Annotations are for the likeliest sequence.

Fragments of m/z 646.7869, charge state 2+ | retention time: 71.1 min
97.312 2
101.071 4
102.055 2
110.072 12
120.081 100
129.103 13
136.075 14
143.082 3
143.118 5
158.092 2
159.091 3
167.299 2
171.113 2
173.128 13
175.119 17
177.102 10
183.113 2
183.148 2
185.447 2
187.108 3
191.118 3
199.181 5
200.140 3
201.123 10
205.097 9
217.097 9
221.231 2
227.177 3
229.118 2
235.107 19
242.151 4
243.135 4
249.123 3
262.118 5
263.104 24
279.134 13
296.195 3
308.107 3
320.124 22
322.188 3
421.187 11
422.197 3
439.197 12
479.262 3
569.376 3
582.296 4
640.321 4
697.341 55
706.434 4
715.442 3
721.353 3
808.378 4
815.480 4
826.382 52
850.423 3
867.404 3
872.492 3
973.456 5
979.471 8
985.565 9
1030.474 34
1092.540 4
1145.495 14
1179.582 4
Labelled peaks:
mz,ion
120.081,Imm-F
697.341,y6+
826.382,y7+
1030.474,y9+
263.104,b2+
320.124,b3+
235.107,a2+
175.119,y1+
1145.495,y10+
177.102,internal GF-CO
205.097,internal GF
973.456,y8+
262.118,internal FN
640.321,y5+
808.378,y7-H2O+
322.188,y2+
102.055,Imm-E
158.092,y1-NH3+
Sequences that fit: {"FDGFEGGFNFR": "very high, 99%"}
Mods: none
Calculated monoisotopic mass: 1291.5622 Da
Error: -2.3 ppm
Bond coverage: 8 of 10
Protein match: Laminin subunit alpha-4 (LAMA4, Q16363)
Protein positions: 1254-1264
Order not shown by the fragments: G7-N9

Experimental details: The sample was obtained from Homo sapiens. The sample: material: lung tissue; clinical group: adjacent non-malignant lung tissue; method: nanoLC-MS/MS, Q Exactive Plus, data-dependent, label-free. Fragmentation technique: HCD.